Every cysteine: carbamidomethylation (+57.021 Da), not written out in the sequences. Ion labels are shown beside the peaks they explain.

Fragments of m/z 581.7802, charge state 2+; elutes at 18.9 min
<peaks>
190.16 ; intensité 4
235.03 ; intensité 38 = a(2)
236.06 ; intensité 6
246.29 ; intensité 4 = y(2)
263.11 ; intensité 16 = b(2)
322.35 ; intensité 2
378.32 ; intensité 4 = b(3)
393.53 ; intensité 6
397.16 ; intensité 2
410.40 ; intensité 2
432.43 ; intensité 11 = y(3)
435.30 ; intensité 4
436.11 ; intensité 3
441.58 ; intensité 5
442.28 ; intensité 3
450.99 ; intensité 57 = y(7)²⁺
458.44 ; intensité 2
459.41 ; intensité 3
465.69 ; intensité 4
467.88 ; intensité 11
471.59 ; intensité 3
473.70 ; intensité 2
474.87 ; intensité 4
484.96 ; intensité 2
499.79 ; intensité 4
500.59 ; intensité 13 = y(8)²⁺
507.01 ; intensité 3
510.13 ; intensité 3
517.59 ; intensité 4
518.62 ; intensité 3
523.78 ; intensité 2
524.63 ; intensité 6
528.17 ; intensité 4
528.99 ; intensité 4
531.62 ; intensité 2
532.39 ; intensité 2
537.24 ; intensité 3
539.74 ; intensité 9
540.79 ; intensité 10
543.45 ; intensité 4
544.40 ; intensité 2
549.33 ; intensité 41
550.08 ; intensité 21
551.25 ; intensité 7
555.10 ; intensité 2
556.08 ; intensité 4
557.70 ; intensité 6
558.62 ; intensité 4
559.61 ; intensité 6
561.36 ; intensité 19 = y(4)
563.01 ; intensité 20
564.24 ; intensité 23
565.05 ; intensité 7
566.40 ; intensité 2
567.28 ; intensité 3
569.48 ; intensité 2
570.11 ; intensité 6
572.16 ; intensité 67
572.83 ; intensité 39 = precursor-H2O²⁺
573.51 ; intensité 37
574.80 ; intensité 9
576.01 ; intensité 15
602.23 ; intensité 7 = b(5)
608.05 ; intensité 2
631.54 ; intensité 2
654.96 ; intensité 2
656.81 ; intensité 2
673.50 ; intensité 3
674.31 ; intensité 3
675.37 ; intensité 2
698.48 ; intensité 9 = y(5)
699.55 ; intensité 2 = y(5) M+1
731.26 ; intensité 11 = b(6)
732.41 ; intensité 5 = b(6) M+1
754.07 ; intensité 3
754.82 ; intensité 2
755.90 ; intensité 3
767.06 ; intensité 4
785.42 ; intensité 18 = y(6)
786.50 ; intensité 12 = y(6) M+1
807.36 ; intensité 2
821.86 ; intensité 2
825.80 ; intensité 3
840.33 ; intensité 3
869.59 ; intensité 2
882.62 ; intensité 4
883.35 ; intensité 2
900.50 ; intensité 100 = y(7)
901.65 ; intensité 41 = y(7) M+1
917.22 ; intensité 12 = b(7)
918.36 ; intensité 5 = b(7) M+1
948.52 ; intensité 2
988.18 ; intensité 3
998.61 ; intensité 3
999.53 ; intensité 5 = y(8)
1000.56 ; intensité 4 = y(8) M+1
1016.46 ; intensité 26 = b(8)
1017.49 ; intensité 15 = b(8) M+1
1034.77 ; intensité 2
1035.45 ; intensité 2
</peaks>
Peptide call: YVDSHEWVK (0.99)
Modified residues: none
Formula: C54H75N13O16
Calculated mass: 1161.5455 Da
Error: +0.3 ppm
Order not fixed by the main ion series: none

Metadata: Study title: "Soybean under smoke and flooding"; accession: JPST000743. For digestion, trypsin was used. What were the spectra measured on? LTQ Orbitrap. The fragment scans are low resolution (about ±0.5 m/z).